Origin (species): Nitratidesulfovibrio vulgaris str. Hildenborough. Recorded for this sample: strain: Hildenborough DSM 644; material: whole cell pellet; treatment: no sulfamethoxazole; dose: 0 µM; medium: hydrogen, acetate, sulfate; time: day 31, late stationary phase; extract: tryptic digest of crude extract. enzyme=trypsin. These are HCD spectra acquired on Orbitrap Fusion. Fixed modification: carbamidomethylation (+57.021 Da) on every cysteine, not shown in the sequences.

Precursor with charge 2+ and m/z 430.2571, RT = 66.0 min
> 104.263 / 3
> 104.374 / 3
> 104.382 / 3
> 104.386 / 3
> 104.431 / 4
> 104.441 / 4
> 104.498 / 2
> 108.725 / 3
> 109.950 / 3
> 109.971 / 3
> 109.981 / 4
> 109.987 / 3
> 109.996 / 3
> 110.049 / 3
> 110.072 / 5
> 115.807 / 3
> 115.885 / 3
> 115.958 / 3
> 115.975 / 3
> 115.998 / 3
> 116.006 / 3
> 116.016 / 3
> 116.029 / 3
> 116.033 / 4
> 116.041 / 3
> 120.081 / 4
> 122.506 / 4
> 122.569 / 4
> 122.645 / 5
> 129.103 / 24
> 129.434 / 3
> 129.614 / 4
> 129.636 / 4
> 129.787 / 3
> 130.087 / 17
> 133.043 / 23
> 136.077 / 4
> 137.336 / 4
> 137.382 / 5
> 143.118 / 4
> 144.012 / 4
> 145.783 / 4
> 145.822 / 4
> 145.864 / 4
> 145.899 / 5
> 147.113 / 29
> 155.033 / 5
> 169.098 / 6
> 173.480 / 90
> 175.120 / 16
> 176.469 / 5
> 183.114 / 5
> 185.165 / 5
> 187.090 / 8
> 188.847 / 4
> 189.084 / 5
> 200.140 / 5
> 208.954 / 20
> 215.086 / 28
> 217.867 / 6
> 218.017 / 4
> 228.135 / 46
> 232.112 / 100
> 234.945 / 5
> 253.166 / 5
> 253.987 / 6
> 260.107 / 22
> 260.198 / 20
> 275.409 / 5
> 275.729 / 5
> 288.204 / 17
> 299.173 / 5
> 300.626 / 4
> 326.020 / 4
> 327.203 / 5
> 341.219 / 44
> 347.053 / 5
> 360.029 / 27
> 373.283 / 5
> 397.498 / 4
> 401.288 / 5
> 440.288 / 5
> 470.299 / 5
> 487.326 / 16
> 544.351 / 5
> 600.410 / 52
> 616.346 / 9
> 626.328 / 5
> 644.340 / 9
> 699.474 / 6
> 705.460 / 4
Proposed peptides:
1. CVINLLK [near certain]
Mods: only the fixed ones | Chemical formula: C38H70N10O10S | Mass error: -0.1 ppm | Intensity explained: 41% | Bond coverage: 6 of 6 | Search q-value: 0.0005 | Taxon: Nitratidesulfovibrio vulgaris | Measured neutral mass: 858.500 Da
Fragment ions: 147.11 -> y1 +K; 260.20 -> y2 +L; 373.28 -> y3 +L; 487.33 -> y4 +N; 600.41 -> y5 +I; 699.47 -> y6 +V; 260.11 -> b2 +CV; 129.10 -> y1-H2O; 130.09 -> y1-NH3; 470.30 -> y4-NH3; 133.04 -> a1; 232.11 -> a2; 327.20 -> int VIN; 341.22 -> int INL; 440.29 -> int VINL